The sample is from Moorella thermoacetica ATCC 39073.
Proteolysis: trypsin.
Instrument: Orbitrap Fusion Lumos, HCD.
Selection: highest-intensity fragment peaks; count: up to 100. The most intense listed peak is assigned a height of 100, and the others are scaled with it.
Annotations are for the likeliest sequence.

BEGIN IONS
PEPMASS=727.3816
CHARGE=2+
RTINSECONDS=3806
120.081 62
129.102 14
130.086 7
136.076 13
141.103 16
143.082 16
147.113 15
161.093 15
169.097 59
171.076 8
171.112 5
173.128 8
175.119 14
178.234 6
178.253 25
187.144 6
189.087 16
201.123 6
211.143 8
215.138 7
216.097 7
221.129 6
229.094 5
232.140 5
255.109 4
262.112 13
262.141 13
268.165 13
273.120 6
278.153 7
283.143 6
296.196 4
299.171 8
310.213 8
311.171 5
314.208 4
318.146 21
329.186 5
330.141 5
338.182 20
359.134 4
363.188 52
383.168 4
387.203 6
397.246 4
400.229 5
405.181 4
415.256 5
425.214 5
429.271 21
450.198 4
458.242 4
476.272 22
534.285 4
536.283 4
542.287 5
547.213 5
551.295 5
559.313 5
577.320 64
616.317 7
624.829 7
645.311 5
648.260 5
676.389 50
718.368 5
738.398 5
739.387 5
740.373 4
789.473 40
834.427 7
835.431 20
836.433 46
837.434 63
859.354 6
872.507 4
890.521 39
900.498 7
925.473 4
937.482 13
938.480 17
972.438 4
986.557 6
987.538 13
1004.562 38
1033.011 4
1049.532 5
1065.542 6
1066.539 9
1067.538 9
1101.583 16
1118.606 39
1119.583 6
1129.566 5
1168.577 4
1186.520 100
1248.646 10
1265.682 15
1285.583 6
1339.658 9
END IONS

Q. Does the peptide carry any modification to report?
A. No, there is none to report.

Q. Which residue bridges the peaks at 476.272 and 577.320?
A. The gap comes to 101.048. The residue that fits is threonine (T), residue mass 101.048.

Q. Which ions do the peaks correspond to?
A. 147.113 y1 | 262.141 y2 | 363.188 y3 | 476.272 y4 | 577.320 y5 | 676.389 y6 | 789.473 y7 | 890.521 y8 | 1004.562 y9 | 1118.606 y10 | 1265.682 y11 | 189.087 b2 | 450.198 b4 | 129.102 y1-18 | 130.086 y1-17 | 559.313 y5-18 | 872.507 y8-18 | 986.557 y9-18 | 987.538 y9-17 | 1101.583 y10-17 | 551.295 y10-17(2+) | 1248.646 y11-17 | 624.829 y11-17(2+) | 171.076 b2-18 | 318.146 b3-18 | 547.213 b5-17 | 648.260 b6-17 | 161.093 a2 | 173.128 int. VT-28 | 187.144 int. TL-28 | 201.123 int. VT | 215.138 int. TL | 216.097 int. NT | 229.094 int. NN | 296.196 int. TLV-18 | 314.208 int. TLV | 330.141 int. NNT | 415.256 int. TLVT | 120.081 imm(F)

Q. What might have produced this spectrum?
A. STFNNTLVTITDK (confidence 99%)